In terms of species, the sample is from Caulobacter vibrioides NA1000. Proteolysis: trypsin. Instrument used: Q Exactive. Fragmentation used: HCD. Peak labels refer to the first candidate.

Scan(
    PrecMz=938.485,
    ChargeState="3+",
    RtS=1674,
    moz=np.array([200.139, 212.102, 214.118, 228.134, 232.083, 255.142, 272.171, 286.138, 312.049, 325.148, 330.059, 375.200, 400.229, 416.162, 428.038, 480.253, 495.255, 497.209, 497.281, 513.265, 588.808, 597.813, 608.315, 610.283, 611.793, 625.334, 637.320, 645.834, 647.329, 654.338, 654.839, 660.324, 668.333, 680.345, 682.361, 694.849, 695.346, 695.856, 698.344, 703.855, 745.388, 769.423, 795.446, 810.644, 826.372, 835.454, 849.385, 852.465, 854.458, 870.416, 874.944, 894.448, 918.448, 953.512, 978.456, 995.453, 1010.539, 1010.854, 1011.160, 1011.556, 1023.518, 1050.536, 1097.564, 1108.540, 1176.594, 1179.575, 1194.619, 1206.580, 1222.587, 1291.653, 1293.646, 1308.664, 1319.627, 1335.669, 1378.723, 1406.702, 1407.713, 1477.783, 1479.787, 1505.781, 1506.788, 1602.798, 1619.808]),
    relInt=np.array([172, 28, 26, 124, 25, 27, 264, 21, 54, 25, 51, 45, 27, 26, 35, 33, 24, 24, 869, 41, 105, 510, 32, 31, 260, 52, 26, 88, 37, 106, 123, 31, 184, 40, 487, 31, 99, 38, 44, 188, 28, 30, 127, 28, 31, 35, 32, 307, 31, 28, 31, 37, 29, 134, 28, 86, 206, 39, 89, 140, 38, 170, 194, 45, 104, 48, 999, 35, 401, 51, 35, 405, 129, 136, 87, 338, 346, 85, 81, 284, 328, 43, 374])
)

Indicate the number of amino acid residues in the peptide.
The peptide is 27 residues long.

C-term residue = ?
That is arginine (R).

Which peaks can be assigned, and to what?
y(2) +PR	272.17
y(4) +GA	400.23
y(5) +P	497.28
y(6) +Q	625.33
y(7) +G	682.36
y(8) +L	795.45
y(9) +G	852.47
y(10) +T	953.51
y(11) +G	1010.54
y(12) +S	1097.56
y(13) +P	1194.62
y(13)++	597.81
y(14) +N	1308.66
y(14)++	654.84
y(15) +V	1407.71
y(25)++	1293.65
b(2) +NL	228.13
b(3) +F	375.20
b(8)	1050.54
b(10) +GD	1222.59
b(10)++	611.79
b(11) +L	1335.67
b(11)++	668.33
b(12) +A	1406.70
b(12)++	703.86
b(13) +V	1505.78
b(14) +N	1619.81
y(2)-NH3	255.14
y(5)-NH3	480.25
y(6)-NH3	608.32
y(13)-H2O	1176.59
y(13)-H2O++	588.81
y(14)-H2O++	645.83
y(15)-NH3++	695.86
b(12)-H2O++	694.85
b(12)-NH3++	695.35
b(14)-NH3	1602.80
a(2)	200.14
a(13)	1477.78
int. NP	212.10
int. VN	214.12
int. LGD	286.14
int. PSGTGL	513.27
b(13) isotope	1506.79

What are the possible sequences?
NLFNERYLGDLAVNPSGTGLGQPGAPR
Estimated probability: 99%

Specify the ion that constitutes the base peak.
That peak, m/z 1194.619, is y(13): the last 13 residues (PSGTGLGQPGAPR), charge 1+.